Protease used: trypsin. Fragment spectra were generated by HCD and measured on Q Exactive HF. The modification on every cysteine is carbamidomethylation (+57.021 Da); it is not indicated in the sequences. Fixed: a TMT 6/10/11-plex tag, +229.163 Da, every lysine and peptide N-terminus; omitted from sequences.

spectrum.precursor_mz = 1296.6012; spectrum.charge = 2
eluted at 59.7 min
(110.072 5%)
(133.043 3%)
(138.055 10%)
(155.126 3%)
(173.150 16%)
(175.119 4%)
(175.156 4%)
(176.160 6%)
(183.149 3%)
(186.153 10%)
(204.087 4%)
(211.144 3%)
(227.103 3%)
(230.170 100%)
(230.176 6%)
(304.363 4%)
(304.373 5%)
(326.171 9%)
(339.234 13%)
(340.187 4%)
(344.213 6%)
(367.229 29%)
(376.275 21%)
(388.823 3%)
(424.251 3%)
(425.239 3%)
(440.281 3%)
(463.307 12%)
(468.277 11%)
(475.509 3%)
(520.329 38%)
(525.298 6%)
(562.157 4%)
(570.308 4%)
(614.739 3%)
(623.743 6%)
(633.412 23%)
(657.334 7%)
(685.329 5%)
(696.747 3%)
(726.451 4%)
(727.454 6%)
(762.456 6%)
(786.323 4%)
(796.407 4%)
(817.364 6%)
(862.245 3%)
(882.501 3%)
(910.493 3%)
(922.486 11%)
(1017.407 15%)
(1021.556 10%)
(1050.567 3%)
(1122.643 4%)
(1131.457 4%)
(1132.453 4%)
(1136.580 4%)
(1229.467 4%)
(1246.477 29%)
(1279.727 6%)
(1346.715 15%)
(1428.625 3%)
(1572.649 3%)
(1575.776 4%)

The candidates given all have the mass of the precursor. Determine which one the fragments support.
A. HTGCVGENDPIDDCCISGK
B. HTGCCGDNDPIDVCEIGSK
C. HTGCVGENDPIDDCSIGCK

B, which is HTGCCGDNDPIDVCEIGSK. Looking at matched b and y ions, we get 7 for A, 19 for B and 5 for C.

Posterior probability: 99%
Annotated peaks:
y1 376.28
y2 463.31
y3 520.33
y4 633.41
y5 762.46
y6 922.49
y7 1021.56
y8 1136.58
y10 1346.72
y12 1575.78
b1 367.23
b2 468.28
b3 525.30
b4 685.33
b7 1017.41
b8 1131.46
b9 1246.48
b9^2 623.74
b12^2 786.32
b9-H2O^2 614.74
a1 339.23
a2 440.28
a4 657.33
internal-PI-CO 183.15
internal-PI 211.14
internal-DPI 326.17
internal-PIDV 425.24
immonium H 110.07
immonium C(cam) 133.04
tag ion 230.17
b8 13C 1132.45